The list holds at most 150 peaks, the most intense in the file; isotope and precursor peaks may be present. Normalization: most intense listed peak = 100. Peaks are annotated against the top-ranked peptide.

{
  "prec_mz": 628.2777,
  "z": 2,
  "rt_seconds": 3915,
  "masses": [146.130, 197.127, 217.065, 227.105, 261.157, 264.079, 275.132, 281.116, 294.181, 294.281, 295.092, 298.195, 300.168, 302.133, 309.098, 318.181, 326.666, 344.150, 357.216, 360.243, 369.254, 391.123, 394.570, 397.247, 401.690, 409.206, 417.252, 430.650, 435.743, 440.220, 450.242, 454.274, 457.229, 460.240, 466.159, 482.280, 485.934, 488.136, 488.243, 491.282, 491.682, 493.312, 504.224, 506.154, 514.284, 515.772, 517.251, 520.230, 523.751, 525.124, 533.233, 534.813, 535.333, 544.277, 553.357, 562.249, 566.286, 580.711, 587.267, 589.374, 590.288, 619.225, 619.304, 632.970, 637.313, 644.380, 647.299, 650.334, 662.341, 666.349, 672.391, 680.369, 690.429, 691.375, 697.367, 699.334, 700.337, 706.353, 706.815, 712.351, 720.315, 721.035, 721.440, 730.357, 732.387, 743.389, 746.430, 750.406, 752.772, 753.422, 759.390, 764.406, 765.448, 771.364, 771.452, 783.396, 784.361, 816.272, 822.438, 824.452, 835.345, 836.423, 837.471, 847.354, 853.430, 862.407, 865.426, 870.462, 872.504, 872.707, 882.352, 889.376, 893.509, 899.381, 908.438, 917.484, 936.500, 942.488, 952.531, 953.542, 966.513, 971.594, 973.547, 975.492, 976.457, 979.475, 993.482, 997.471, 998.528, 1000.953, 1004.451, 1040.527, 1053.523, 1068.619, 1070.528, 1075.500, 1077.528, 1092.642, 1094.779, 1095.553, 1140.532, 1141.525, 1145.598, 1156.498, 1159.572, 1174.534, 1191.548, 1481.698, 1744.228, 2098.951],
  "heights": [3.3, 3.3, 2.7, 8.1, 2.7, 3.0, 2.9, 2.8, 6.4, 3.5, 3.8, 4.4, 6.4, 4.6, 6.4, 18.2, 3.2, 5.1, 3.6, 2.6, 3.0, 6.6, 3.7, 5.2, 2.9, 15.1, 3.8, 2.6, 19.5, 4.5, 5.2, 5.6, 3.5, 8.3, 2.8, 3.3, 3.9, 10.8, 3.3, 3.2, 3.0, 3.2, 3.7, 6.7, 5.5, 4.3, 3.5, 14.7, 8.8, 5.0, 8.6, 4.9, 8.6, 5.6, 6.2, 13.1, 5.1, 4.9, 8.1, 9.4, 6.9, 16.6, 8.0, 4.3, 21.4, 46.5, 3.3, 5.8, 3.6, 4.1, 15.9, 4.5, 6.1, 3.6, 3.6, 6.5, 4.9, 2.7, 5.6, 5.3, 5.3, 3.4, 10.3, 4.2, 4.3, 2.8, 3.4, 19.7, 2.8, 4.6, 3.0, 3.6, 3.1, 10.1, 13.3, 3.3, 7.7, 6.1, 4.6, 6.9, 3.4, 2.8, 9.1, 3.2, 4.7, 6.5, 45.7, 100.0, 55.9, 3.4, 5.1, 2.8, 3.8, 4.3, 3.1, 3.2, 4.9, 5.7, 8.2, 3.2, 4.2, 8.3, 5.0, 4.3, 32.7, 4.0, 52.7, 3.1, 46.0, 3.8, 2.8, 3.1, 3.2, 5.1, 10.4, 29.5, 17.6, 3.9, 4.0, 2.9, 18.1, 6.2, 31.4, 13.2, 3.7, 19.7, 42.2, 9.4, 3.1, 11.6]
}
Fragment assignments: y2 +FK 294.181, y3 +D 409.206, y5 +VE 637.313, y6 +L 750.406, y7 +D 865.426, b3 +NM(ox)E 391.123, b4 +D 506.154, b5 +L 619.225, b7 +VE 847.354, y4-H2O 520.230, y5-H2O 619.304, y6-H2O 732.387, y8-H2O 976.457, y9-H2O^2 562.249, b4-H2O 488.136
Call: NM(ox)EDLVEDFK (confidence 0.99)
Modified residues: oxidation on M2; Elemental formula: C53H82N12O21S; Precursor mass error: -2.4 ppm; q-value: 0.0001; Source protein: Keratin, type II cytoskeletal 3 (KRT3, P12035); Residues whose order the peaks leave open: N1-E3, V6-E7, F9-K10
Probably mixed in: STPVTVVLPDTK [z=2] - y4 460.240, y6 672.391, y7 771.452, y8 872.504, y10 1068.619

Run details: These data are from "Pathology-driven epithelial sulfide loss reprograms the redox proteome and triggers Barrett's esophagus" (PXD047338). Organism of origin: Homo sapiens. Digestion of the proteins employed trypsin. Which instrument? timsTOF Pro 2.